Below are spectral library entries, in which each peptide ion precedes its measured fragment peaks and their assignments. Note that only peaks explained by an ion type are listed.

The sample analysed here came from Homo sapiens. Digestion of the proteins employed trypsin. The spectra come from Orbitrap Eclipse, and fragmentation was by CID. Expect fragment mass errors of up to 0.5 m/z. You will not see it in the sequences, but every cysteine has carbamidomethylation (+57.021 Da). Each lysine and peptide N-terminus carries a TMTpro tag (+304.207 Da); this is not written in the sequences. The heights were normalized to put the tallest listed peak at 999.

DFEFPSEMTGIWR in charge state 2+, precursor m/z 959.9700
• 1076.55 999 "y9"
• 1499.73 908 "y12"
• 843.44 778 "b4"
• 1223.56 721 "y10"
• 696.34 646 "b3"
• 420.23 382 "b1"
• 763.39 315 "y6"
• 1500.74 288 "y12 iso1"
• 1077.53 275 "y9 iso1"
• 1156.53 197 "b7"
• 1224.61 193 "y10 iso1"
• 1352.65 181 "y11"
• 815.41 169 "a4"
• 567.28 131 "b2"
• 668.42 129 "a3"
• 1558.77 125 "b11"
• 745.45 124 "y6-H2O"
• 697.42 107 "b3 iso1"
• 1157.55 93 "b7 iso1"
• 1287.56 93 "b8"
Reliability: very high

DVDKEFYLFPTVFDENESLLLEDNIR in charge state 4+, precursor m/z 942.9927
• 883.65 999 "b9++"
• 809.84 315 "b8++"
• 1032.27 289 "b12++"
• 646.31 229 "y5"
• 759.41 223 "y6"
• 872.49 184 "y7"
• 517.26 119 "y4"
• 753.55 111 "b7++"
• 1105.81 86 "b13++"
• 760.38 75 "y6 iso1"
• 647.33 72 "y5 iso1"
• 982.76 71 "b11++"
• 873.49 69 "y7 iso1"
• 672.11 61 "b6++"
• 1072.64 55 "y9"
• 985.60 54 "y8"
• 1449.42 52 "b19++"
• 1163.30 52 "b14++"
Reliability: very high

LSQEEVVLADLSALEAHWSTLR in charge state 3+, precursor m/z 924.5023
• 999.46 999 "y8"
• 891.54 891 "y16++ or b5"
• 870.44 782 "y7"
• 1112.64 717 "y9"
• 990.54 694 "b6"
• 799.43 683 "y6"
• 1089.66 652 "b7"
• 1270.64 591 "y11"
• 1055.62 551 "b17++"
• 662.35 532 "y5"
• 1183.61 437 "y10"
• 1113.57 401 "y9 iso1"
• 1148.79 395 "b18++"
• 1271.70 370 "y11 iso1"
• 1090.77 355 "b7 iso1"
• 1000.50 345 "y8 iso1"
• 842.32 329 "y15++"
Reliability: very high

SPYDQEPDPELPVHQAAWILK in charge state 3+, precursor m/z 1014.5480
• 903.68 999 "y13++"
• 1236.56 602 "b8"
• 1239.85 216 "b19++"
• 1237.62 200 "b8 iso1"
• 1296.30 195 "b20++"
• 734.02 186 "y10++"
• 863.62 183 "y4"
• 564.44 175 "y2"
• 767.38 173 "b4"
• 790.61 150 "y11++"
• 1325.91 146 "y20++"
• 451.30 138 "y1"
• 1024.52 129 "b6"
• 934.65 124 "y5"
• 1090.20 119 "b17++"
• 677.55 110 "y3"
• 1575.84 109 "b11"
• 1133.66 98 "y7"
• 1183.02 95 "b18++"
• 1054.74 95 "b16++"
• 955.12 75 "b14++"
• 996.62 71 "a6"
• 1138.28 69 "y17++"
• 1270.66 68 "y8"
Reliability: very high

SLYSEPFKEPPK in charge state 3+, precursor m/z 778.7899
• 845.69 999 "b9++"
• 645.47 690 "y3"
• 726.16 486 "y7++"
• 548.40 341 "y2"
• 451.34 262 "y1"
• 884.52 230 "b5"
• 387.88 165 "y4++"
• 646.45 151 "y3 iso1"
• 756.46 145 "y4-H2O"
• 677.60 122 "y6++"
• 549.40 103 "y2 iso1"
Reliability: very high